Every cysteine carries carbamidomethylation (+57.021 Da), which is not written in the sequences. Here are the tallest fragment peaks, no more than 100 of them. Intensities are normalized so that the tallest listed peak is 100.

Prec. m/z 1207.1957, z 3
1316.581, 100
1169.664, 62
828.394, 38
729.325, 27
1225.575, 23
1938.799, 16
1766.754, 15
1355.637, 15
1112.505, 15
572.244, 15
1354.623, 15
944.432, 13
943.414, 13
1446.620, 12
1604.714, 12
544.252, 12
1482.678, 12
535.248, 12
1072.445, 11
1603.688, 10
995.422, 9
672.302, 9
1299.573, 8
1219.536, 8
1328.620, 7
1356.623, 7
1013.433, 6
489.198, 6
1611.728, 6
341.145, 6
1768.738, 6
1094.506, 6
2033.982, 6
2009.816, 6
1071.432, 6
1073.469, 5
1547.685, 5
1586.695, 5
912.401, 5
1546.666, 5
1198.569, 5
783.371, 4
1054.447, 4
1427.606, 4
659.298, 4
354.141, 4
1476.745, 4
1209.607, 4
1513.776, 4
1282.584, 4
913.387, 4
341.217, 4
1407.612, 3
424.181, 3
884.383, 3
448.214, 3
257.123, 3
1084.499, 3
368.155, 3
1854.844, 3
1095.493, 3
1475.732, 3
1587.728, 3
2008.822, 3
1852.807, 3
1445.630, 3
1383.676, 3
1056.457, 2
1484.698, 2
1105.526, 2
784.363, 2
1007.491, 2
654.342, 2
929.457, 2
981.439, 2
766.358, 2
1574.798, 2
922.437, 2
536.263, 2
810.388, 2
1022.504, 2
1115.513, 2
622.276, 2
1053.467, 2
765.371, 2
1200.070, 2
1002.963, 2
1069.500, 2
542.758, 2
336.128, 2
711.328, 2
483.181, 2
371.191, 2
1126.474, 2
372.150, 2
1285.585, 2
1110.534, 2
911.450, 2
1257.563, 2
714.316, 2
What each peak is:
internal QQ 257.123
internal SEH-18 336.128
internal PGGE 341.145
internal SEH 354.141
internal LEQ 371.191
internal QAGD 372.150
y4 448.214
internal PFED 489.198
y5 535.248
a5 544.252
b5 572.244
y6 672.302
y7-18 711.328
y13-18^2+ 714.316
y7 729.325
y8-18 810.388
y8 828.394
y9 943.414
b10-18 995.422
b10 1013.433
y10-18 1054.447
y10 1072.445
a11 1084.499
b11 1112.505
y11 1219.536
b12 1225.575
y12-17 1299.573
y12 1316.581
b13 1354.623
b13 13C 1355.637
y13-18 1427.606
y13 1445.630
b14 1482.678
y14 1546.666
b30^2+ 1586.695
y15 1603.688
y16 1766.754
y18 1938.799
y19 2009.816
Call: FASEHPGGETVLEQQAGDYGTEPFEDVGHSSDAR [0.98]
Mods: none; Formula: C154H223N43O59; Calculated mass: 3618.5771 Da; Backbone bonds with an ion: 21 of 33; Observed mass: 3618.565 Da

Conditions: In terms of species, the sample is from Schistosoma mansoni. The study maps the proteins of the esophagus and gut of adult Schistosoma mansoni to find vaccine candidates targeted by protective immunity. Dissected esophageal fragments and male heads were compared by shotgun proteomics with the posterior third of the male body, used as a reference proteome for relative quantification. Sample details: material: male head; time: adult, 45 days after mouse infection; sex: male. The protein sample was treated with trypsin for digestion.